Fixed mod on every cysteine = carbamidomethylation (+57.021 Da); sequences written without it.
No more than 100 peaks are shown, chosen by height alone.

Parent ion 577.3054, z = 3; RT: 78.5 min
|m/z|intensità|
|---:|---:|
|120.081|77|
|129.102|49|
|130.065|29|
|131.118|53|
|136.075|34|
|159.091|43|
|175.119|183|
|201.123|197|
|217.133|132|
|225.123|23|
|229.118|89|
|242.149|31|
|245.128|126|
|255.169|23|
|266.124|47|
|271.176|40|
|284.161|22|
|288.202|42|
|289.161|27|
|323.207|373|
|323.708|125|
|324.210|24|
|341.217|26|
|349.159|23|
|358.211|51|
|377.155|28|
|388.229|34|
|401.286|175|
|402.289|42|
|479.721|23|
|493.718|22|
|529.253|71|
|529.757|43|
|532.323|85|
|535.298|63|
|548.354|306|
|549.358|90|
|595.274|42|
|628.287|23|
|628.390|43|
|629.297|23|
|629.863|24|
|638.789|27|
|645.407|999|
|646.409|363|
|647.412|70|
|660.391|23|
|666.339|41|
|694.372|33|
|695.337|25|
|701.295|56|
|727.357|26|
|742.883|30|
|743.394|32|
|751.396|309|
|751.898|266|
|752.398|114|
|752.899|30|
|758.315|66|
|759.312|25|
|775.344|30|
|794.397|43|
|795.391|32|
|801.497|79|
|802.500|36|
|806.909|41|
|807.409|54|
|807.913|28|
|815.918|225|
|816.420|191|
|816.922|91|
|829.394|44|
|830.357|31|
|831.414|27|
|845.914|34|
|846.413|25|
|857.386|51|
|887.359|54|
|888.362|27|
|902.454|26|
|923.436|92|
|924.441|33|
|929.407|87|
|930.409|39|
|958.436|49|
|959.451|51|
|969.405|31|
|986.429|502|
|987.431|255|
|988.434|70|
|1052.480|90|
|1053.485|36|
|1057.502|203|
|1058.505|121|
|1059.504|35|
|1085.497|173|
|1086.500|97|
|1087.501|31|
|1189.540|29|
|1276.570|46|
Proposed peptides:
  VENERWDGVPFILR | firm
Mass error: -0.2 ppm
Cleavages seen: 10 of 13
From protein: Glucose-6-phosphate 1-dehydrogenase (G6PD, P11413)
Location: 344-357
Precursor neutral mass: 1728.894 Da
Assignments: 175.119 y_1 +R | 288.202 y_2 +L | 401.286 y_3 +I | 548.354 y_4 +F | 645.407 y_5 +P | 323.207 y_5^2 | 801.497 y_7 +GV | 694.372 y_11^2 | 751.396 y_12^2 +N | 815.918 y_13^2 +E | 229.118 b_2 +VE | 929.407 b_7 | 986.429 b_8 +G | 493.718 b_8^2 | 1085.497 b_9 +V | 271.176 y_2-NH3 | 742.883 y_12-NH3^2 | 806.909 y_13-H2O^2 | 807.409 y_13-NH3^2 | 969.405 b_8-NH3 | 201.123 a_2 | 958.436 a_8 | 1057.502 a_9 | 217.133 internal PF-CO | 245.128 internal PF | 358.211 internal PFI | 120.081 F immonium | 159.091 W immonium | 323.708 y_5^2 isotope | 324.210 y_5^2 2nd isotope | 402.289 y_3 isotope | 549.358 y_4 isotope | 646.409 y_5 isotope | 647.412 y_5 2nd isotope | 751.898 y_12^2 isotope | 752.398 y_12^2 2nd isotope | 752.899 y_12^2 3rd isotope | 802.500 y_7 isotope | 807.913 y_13-NH3^2 isotope | 816.420 y_13^2 isotope | 816.922 y_13^2 2nd isotope | 930.409 b_7 isotope | 987.431 b_8 isotope | 988.434 b_8 2nd isotope | 1058.505 a_9 isotope | 1059.504 a_9 2nd isotope | 1086.500 b_9 isotope | 1087.501 b_9 2nd isotope

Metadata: The sample was prepared from Homo sapiens. Experimental condition: material: lung tissue; clinical group: lung adenocarcinoma tumor; method: nanoLC-MS/MS, Q Exactive Plus, data-dependent, label-free. Spectra were acquired by HCD fragmentation.